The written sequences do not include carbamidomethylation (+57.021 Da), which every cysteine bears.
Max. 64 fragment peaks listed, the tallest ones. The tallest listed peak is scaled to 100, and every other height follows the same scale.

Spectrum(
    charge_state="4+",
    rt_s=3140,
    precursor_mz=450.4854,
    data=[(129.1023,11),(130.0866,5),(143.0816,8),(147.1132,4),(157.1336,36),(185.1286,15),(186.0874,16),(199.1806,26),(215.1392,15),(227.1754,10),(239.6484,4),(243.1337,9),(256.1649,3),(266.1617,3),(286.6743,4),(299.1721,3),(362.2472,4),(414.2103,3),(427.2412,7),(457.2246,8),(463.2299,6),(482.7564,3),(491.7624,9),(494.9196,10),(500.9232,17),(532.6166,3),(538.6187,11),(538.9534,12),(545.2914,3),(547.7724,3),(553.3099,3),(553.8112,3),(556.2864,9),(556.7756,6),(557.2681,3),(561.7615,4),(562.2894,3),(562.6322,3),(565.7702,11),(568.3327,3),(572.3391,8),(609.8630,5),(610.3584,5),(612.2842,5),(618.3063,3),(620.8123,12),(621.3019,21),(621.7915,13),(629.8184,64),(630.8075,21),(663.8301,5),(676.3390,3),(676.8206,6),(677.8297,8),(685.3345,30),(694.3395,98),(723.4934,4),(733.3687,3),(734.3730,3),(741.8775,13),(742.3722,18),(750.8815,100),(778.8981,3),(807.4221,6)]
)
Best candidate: [Carbamyl]-AALLEFEERERQHK [secure]
Modified residues: carbamylation on the N-terminus
Formula: C77H123N25O25
Calculated mass: 1797.9122 Da
Share of listed intensity explained: 60%
Cleavages seen: 9 of 13
Protein: RNA-binding protein 33 (RBM33, Q96EV2)
Order not shown by the fragments: L4-E5, R9-E10, R11-H13
Marked peaks:
ion	m/z
y1-H2O	129.1023
y1-NH3	130.0866
y1	147.1132
int(AL-CO)	157.1336
int(AL)	185.1286
b2	186.0874
int(LL-CO)	199.1806
int(LE-CO)	215.1392
int(LL)	227.1754
int(LE)	243.1337
y2-H2O	266.1617
b3	299.1721
int(ERQ)	414.2103
y6++	427.2412
y7-H2O++	482.7564
y7++	491.7624
y11+++	500.9232
y12+++	538.6187
y12+++ isotope	538.9534
y8-NH3++	547.7724
y8++	556.2864
y13+++	562.2894
y4	568.3327
y9-H2O++	620.8123
y9-NH3++	621.3019
y9++	629.8184
y11-H2O++	741.8775
y11-NH3++	742.3722
y11++	750.8815
y12++	807.4221

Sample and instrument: The sample was obtained from Homo sapiens. The sample: strain: U2OS; treatment: untreated; time: 0 h; extract: His10-SUMO-2 conjugate purification (denaturing). Proteolysis was carried out with trypsin. Fragmentation was carried out by HCD.